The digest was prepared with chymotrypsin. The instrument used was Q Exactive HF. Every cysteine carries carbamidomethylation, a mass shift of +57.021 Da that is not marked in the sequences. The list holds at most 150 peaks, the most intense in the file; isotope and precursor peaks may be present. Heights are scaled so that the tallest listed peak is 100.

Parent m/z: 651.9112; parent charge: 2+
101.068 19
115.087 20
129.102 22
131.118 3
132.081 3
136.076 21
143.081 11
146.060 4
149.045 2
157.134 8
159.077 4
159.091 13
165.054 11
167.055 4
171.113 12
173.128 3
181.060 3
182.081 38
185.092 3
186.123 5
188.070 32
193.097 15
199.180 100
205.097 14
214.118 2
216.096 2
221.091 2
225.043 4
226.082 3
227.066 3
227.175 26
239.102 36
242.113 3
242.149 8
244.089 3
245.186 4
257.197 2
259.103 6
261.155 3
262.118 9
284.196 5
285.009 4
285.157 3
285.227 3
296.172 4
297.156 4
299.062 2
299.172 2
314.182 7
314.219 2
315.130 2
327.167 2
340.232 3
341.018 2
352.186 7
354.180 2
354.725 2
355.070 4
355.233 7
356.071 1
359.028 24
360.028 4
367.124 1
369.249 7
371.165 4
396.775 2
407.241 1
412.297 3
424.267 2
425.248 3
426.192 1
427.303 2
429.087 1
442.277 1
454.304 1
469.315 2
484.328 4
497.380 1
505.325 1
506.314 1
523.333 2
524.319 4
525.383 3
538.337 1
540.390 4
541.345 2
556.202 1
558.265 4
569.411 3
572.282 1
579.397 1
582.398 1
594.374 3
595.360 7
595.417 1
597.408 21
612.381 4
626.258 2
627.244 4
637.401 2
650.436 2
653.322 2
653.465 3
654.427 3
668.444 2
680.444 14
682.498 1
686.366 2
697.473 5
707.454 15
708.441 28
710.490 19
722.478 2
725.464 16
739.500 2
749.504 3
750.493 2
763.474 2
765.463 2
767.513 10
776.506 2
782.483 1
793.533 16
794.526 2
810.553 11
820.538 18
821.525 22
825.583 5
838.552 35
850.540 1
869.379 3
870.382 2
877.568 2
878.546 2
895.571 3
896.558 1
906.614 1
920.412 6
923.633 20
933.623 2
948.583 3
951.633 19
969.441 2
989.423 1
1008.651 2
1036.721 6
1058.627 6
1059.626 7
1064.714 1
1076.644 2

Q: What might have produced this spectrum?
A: IIQGKKVAIIGY (confident)

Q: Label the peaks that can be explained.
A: 136.08 immonium Y; 182.08 y1; 199.18 a2; 221.09 y2-H2O; 227.18 b2; 239.10 y2; 284.20 VAI internal; 299.17 IQG internal; 314.18 QGK internal; 314.22 GKK internal; 352.19 y3; 355.23 b3; 427.30 KKVA internal; 442.28 QGKK internal; 668.44 b6; 749.50 b7-H2O; 750.49 b7-NH3; 763.47 y7; 767.51 b7; 810.55 a8; 820.54 b8-H2O; 821.53 b8-NH3; 838.55 b8; 923.63 a9; 933.62 b9-H2O; 948.58 y9; 951.63 b9; 1036.72 a10; 1059.63 y10-NH3; 1064.71 b10; 1076.64 y10

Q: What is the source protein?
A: Ketol-acid reductoisomerase (NADP(+)) (ilvC, Q9HVA2), residues 13 to 24.

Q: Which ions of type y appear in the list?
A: y1, y2, y3, y7, y9 and y10.